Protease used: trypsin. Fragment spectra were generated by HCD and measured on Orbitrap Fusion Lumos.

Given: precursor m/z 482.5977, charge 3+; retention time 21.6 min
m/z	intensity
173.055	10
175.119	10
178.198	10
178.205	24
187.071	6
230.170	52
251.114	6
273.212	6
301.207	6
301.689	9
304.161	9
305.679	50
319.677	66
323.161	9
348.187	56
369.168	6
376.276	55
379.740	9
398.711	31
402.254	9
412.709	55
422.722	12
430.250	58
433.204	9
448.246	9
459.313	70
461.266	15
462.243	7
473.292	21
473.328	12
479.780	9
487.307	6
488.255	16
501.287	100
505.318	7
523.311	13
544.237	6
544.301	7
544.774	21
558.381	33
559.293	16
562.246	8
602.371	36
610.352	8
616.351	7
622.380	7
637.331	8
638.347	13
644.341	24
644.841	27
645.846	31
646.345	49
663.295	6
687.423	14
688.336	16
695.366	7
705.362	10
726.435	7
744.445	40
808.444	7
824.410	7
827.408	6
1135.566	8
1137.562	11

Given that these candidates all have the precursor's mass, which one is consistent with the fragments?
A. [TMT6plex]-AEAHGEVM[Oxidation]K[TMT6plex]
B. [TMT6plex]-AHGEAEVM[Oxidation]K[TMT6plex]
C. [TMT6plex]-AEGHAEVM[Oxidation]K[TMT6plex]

A, [TMT6plex]-AEAHGEVM[Oxidation]K[TMT6plex]. b and y ions matched to peaks: 14 for A, 9 for B and 10 for C.

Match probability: 0.99
Marked peaks: 376.28 [y1] | 523.31 [y2] | 622.38 [y3] | 808.44 [y5] | 301.21 [b1] | 430.25 [b2] | 501.29 [b3] | 638.35 [b4] | 319.68 [b4++] | 695.37 [b5] | 348.19 [b5++] | 824.41 [b6] | 412.71 [b6++] | 462.24 [b7++] | 459.31 [y2-CH4SO] | 558.38 [y3-CH4SO] | 687.42 [y4-CH4SO] | 744.45 [y5-CH4SO] | 273.21 [a1] | 402.25 [a2] | 473.29 [a3] | 610.35 [a4] | 461.27 [precursor-CH4SO+++] | 230.17 [whole tag]